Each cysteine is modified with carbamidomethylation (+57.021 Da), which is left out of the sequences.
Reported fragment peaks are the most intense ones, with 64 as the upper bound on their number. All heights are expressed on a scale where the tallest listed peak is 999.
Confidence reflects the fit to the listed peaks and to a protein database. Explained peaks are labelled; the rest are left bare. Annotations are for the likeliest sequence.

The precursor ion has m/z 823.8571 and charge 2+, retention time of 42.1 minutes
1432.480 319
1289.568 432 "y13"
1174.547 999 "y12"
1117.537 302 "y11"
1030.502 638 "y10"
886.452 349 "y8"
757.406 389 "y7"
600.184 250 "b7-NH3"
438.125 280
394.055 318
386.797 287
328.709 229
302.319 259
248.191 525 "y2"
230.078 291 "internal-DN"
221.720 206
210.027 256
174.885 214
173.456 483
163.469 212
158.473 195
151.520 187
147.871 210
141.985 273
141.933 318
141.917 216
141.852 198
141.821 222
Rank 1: GADNDGSGSESGYTTPK(+4)
Est. probability: 90%
Mods: a SILAC label on K17
Calculated monoisotopic mass: 1645.7005 Da
Error: -0.5 ppm
Explained intensity: 46%
Cleavages seen: 7 of 16
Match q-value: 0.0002
Taxon: Homo sapiens
Measured neutral mass: 1645.700 Da

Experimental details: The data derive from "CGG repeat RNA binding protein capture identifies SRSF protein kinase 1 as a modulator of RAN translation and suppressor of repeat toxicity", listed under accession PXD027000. The specimen is from Homo sapiens. Recorded for this sample: strain: HEK293T; material: cells; extract: FLAG pull-down of PP7-tagged RNA. Enzyme used for proteolysis: trypsin. Recorded with HCD fragmentation (instrument: Orbitrap Fusion).